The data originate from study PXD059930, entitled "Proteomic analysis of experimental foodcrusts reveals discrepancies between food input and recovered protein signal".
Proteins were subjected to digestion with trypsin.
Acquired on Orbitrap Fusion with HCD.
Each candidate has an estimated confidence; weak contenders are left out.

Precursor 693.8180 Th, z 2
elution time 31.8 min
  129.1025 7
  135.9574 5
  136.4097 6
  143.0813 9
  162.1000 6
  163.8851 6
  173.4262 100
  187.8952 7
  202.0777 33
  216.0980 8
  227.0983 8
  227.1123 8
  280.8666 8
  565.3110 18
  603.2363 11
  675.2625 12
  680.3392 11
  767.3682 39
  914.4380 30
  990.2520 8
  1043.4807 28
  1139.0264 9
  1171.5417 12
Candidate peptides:
* NTQEFSDINYR | 0.99
PTMs: none
Mass error: +0.2 ppm
Matched intensity: 40%
Cleavages seen: 6 of 10
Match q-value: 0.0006
Neutral mass: 1385.621 Da
Order taken from the database: N1-T2, I8-R11
Assignments:
| m/z | ion |
|---|---|
| 565.3110 | y4 |
| 680.3392 | y5 |
| 767.3682 | y6 |
| 914.4380 | y7 |
| 1043.4807 | y8 |
| 1171.5417 | y9 |
| 216.0980 | b2 |
| 603.2363 | b5-NH3 |